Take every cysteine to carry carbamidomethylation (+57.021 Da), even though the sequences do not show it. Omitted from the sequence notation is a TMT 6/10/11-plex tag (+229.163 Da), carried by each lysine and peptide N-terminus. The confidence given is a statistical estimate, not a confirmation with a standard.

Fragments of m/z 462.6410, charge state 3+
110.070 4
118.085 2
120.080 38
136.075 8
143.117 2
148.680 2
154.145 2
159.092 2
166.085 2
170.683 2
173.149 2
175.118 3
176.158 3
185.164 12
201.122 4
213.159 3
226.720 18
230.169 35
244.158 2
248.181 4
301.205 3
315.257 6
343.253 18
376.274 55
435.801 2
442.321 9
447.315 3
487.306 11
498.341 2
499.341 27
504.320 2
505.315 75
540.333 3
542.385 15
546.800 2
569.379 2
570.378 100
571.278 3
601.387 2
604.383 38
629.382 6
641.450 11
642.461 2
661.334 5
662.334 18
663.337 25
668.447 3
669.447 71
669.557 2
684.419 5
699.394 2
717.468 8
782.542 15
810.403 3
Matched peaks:
- 376.274: y1
- 505.315: y2
- 604.383: y3
- 717.468: y4
- 343.253: b1
- 442.321: b2
- 499.341: b3
- 570.378: b4
- 669.447: b5
- 487.306: y2-H2O
- 244.158: y2-H2O++
- 315.257: a1
- 542.385: a4
- 641.450: a5
- 185.164: VL-CO internal
- 213.159: VL internal
- 230.169: tag ion
- 642.461: a5 13C
Match: IVGAVLVEK
Posterior probability: 99%
PTMs: only the fixed ones
Cleavages seen: 8 of 8
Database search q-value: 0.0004

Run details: The origin of the sample is Arabidopsis thaliana. Experimental condition: material: whole seedlings. Proteolysis: trypsin. Fragmentation was carried out by HCD, with Q Exactive as the instrument.